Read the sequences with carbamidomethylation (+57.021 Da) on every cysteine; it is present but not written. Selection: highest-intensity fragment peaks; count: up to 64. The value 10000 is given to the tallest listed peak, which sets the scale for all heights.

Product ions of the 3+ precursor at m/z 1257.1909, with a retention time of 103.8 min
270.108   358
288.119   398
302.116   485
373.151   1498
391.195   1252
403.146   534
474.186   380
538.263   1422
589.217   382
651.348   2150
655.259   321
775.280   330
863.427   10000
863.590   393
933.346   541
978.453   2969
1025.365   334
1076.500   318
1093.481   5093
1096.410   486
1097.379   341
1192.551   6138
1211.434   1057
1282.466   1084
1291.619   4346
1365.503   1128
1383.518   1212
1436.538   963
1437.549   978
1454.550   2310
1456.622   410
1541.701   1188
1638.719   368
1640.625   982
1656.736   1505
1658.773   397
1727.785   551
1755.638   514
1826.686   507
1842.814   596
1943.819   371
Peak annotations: y7 863.427, y10 1192.551, y9 1093.481, y11 1291.619, y8 978.453, b12 1454.550, y5 651.348, y14 1656.736, int. AWD 373.151, y4 538.263, y3 391.195, b11 1383.518, y13 1541.701, b11-H2O 1365.503, b10 1282.466, b9 1211.434, b13 1640.625, b12-H2O 13C 1437.549, b12-H2O 1436.538, y16 1842.814, y15 1727.785, b7 933.346, int. DATD 403.146, b14 1755.638, b15 1826.686, b8 1096.410, int. WD 302.116, int. DAT 288.119, y17 1943.819, y14-H2O 1638.719, int. DAT-H2O 270.108, b5 655.259
Proposed peptides:
1) WSDEHYDYDATAWDATDADSYVVDDPDLFSER, probability 0.90
Modifications: none
Calculated monoisotopic mass: 3768.5288 Da
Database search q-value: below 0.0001
Precursor neutral mass: 3768.551 Da
Stretches of unproven order: W1-H5, Y6-D7, S20-Y21, P26-D27, S30-R32

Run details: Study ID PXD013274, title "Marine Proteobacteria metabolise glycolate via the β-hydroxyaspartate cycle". The sample under study is from Paracoccus denitrificans PD1222. Recorded for this sample: strain: PD1222; material: cells; time: mid-exponential phase; extract: SDS lysate, tryptic peptides (SP3). Enzyme: trypsin. Note that the instrument was Q Exactive.